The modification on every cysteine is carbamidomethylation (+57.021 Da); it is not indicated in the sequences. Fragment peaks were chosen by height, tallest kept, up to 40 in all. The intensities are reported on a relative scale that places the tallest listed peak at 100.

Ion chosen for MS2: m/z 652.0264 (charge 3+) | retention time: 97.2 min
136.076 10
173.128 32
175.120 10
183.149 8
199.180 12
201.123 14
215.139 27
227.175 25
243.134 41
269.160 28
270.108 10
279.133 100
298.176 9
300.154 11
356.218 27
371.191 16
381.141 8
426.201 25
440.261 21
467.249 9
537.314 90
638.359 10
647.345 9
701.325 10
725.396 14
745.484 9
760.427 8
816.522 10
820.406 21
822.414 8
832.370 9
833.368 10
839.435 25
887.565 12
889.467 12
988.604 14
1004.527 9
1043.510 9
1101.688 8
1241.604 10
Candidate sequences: {"LEIIYQELINSTPPAPR": "99%"}
Mods: none; Precursor mass error: +0.1 ppm; Intensity explained: 51%; Bonds covered: 10 of 16; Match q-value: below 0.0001; Source protein: Cell division protein ZapE (zapE, P64613); Location: 32-48; Species: Escherichia coli; Observed mass: 1953.057 Da; Order not fixed by the main ion series: L1-E2, I4-Q6, P14-P16
Assigned peaks: immonium Y at 136.076; y1+ at 175.120; int(II-CO) at 199.180; a2+ at 215.139; int(II) at 227.175; b2+ at 243.134; y5++ at 269.160; b3+ at 356.218; int(QEL) at 371.191; y4+ at 440.261; y5+ at 537.314; y6+ at 638.359; y7+ at 725.396; b6+ at 760.427; y8-NH3+ at 822.414; y8+ at 839.435; b7+ at 889.467
Looks chimeric with: TTLTAAITTVLAK [z=2] - y7+ at 745.484; y8+ at 816.522; y10+ at 988.604; y11+ at 1101.688

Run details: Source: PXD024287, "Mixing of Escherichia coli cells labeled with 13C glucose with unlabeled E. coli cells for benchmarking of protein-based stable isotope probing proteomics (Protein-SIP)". Organism: Escherichia coli. Benchmark for protein-based stable isotope probing (Protein-SIP) algorithms. Escherichia coli was grown to near-complete labeling on M9 glucose in which 1% or 10% of the glucose was single-carbon (13C2) or fully labeled (13C1-6) 13C glucose, in triplicate cultures. Labeled cells were then mixed with unlabeled cells at fixed ratios (50% to 99% unlabeled) to test quantification of partial labeling. The sample: strain: K-12; material: cell pellet; medium: M9 minimal medium with glucose. Proteins were digested with trypsin. The spectra come from Q Exactive Plus, and fragmentation was by HCD.